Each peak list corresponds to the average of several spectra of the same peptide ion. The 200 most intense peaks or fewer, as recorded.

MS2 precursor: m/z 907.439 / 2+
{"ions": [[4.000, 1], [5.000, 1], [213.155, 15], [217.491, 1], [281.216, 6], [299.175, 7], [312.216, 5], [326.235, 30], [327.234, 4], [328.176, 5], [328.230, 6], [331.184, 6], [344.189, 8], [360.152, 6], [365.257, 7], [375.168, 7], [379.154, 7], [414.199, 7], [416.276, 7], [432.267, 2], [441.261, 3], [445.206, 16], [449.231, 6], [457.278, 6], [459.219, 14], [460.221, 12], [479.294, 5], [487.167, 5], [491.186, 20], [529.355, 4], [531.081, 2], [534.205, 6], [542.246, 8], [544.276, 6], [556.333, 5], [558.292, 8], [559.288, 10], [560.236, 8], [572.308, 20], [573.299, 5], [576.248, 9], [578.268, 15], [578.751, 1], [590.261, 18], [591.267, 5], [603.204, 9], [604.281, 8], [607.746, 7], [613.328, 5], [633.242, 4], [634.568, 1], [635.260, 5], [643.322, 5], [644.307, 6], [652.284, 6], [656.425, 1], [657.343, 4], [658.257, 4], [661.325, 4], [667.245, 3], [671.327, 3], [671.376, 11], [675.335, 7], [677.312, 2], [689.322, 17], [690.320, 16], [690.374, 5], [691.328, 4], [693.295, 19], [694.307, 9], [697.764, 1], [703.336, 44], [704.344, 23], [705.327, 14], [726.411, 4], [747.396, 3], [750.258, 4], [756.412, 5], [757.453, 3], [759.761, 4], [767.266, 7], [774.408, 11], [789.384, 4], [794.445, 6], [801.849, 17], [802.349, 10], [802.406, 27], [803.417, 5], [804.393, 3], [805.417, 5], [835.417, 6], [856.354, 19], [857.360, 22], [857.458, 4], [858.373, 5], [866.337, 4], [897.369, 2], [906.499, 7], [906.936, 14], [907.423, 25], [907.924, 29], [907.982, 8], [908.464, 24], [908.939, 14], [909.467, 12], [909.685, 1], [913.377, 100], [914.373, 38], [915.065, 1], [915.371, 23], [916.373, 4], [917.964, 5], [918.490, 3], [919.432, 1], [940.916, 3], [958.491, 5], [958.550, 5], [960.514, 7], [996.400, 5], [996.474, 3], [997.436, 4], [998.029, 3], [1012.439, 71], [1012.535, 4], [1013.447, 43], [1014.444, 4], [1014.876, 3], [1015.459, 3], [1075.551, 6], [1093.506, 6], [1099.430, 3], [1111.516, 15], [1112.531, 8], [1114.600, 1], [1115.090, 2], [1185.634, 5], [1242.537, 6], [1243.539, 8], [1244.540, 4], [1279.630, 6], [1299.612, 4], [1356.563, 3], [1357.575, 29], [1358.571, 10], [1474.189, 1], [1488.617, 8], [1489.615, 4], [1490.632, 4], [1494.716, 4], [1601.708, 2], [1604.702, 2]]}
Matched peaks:
449.231,y4
578.268,y5
693.295,y6
856.354,y7
913.377,y8
1012.439,y9
1111.516,y10
1242.537,y11
1357.575,y12
1488.617,y13
1601.708,y14
213.155,b2
326.235,b3
457.278,b4
572.308,b5
703.336,b6
802.406,b7
958.491,b9
344.189,y3-H2O
1093.506,y10-H2O
774.408,a7
907.423,precursor^2+
360.152,int IMD
445.206,int DMVV
491.186,int IMDM
327.234,b3 iso1
694.307,y6 iso1
704.344,b6 iso1
803.417,b7 iso1
907.924,precursor^2+ iso1
914.373,y8 iso1
915.371,y8 iso2
916.373,y8 iso3
1013.447,y9 iso1
1014.444,y9 iso2
1015.459,y9 iso3
1112.531,y10 iso1
1243.539,y11 iso1
1244.540,y11 iso2
1358.571,y12 iso1
1489.615,y13 iso1
1490.632,y13 iso2
Putative peptide: VIIMDMVVGYDESNTK, probability 99%
Chemical formula: C78H128N18O27S2 | Bonds covered: 11 of 15 | Order not fixed by the main ion series: V1-I2, S13-K16

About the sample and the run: Sampled organism(s): Zea mays. Note that fragmentation was by CID.